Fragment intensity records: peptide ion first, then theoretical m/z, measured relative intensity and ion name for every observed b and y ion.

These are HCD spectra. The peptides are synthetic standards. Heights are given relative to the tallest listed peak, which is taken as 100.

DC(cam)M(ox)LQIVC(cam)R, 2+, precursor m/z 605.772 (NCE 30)
175.12 25 y1
276.06 45 b2
335.15 36 y2
423.10 66 b3
434.22 65 y3
468.24 5 y7(2+)
536.18 16 b4
547.30 75 y4
664.24 13 b5
675.36 100 y5
777.33 6 b6
788.44 79 y6
935.48 40 y7

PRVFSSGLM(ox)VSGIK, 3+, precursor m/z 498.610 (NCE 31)
147.11 19 y1
250.65 1 b4(2+)
254.16 7 b2
260.20 2 y2
317.22 11 y3
325.68 6 y6(2+)
353.23 6 b3
366.20 2 b7(2+)
382.22 6 y7(2+)
404.25 31 y4
422.74 2 b8(2+)
496.26 7 b9(2+)
500.30 16 b4
503.32 46 y5
587.33 21 b5
650.35 66 y6
674.36 10 b6
731.38 100 b7
763.44 7 y7
820.46 11 y8
844.47 29 b8
907.49 2 y9
991.50 3 b9

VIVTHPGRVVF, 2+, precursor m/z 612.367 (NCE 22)
166.09 7 y1
213.16 22 b2
265.15 2 y2
312.23 9 b3
406.23 14 y7(2+)
413.28 10 b4
430.76 3 b8(2+)
456.76 29 y8(2+)
480.29 21 b9(2+)
506.29 62 y9(2+)
529.83 100 b10(2+)
550.33 33 b5
562.83 9 y10(2+)
577.35 2 y5
674.40 81 y6
811.46 21 y7
912.51 23 y8
959.58 3 b9
1011.57 18 y9

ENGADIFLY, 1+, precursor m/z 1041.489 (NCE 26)
182.08 4 y1
244.09 10 b2
295.17 7 y2
372.15 7 b4
442.23 5 y3
487.18 33 b5
600.26 47 b6
747.33 100 b7
798.40 5 y7
860.41 75 b8

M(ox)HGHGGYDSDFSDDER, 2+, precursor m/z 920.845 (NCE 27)
175.12 11 y1
285.10 47 b2
304.16 100 y2
342.12 20 b3
419.19 26 y3
479.18 23 b4
621.25 12 y5
750.29 17 y13(2+)
756.29 9 b7
768.32 43 y6
778.80 49 y14(2+)
847.33 24 y15(2+)
871.32 68 b8
970.37 40 y8
1073.37 21 b10
1085.40 9 y9
1305.49 16 y11
1362.51 55 y12
1422.50 13 b13
1499.57 32 y13
1537.53 45 b14
1556.59 46 y14

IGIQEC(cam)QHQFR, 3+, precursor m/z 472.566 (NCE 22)
171.11 7 b2
284.20 2 b3
322.19 1 y2
438.20 3 y6(2+)
450.25 2 y3
502.72 10 y7(2+)
566.75 27 y8(2+)
587.30 2 y4
623.29 21 y9(2+)
651.80 100 y10(2+)

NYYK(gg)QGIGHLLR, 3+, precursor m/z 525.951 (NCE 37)
175.12 31 y1
269.68 17 y4(2+)
278.11 11 b2
288.20 21 y2
298.19 19 y5(2+)
354.73 3 y6(2+)
383.24 8 y7(2+)
401.29 38 y3
441.18 7 b3
447.27 3 y8(2+)
538.35 22 y4
568.34 18 y9(2+)
595.37 100 y5
649.87 12 y10(2+)
708.45 18 y6
731.40 2 y11(2+)
765.47 88 y7
893.53 69 y8
1135.67 5 y9

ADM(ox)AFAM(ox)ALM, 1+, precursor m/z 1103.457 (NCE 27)
263.14 3 y2
334.11 35 b3
405.14 47 b4
481.21 10 y4
552.21 47 b5
623.25 73 b6
770.28 65 b7
841.32 100 b8
954.41 37 b9

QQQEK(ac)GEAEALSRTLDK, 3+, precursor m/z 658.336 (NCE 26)
147.11 6 y1
257.12 7 b2
262.14 3 y2
360.21 2 y6(2+)
416.75 2 y7(2+)
452.27 6 y8(2+)
514.23 4 b4
516.79 4 y9(2+)
552.31 12 y10(2+)
616.83 7 y11(2+)
645.34 100 y12(2+)
719.40 5 y6
730.39 45 y13(2+)
794.91 45 y14(2+)
832.49 4 y7
858.94 46 y15(2+)
903.53 4 y8
913.95 3 b16(2+)
922.97 1 y16(2+)
1032.57 3 y9

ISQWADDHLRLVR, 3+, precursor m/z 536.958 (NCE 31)
175.12 8 y1
201.12 11 b2
329.18 2 b3
397.26 43 y6(2+)
454.77 24 y7(2+)
512.29 16 y8(2+)
547.81 49 y9(2+)
640.85 94 y10(2+)
704.88 38 y11(2+)
748.39 100 y12(2+)
793.52 5 y6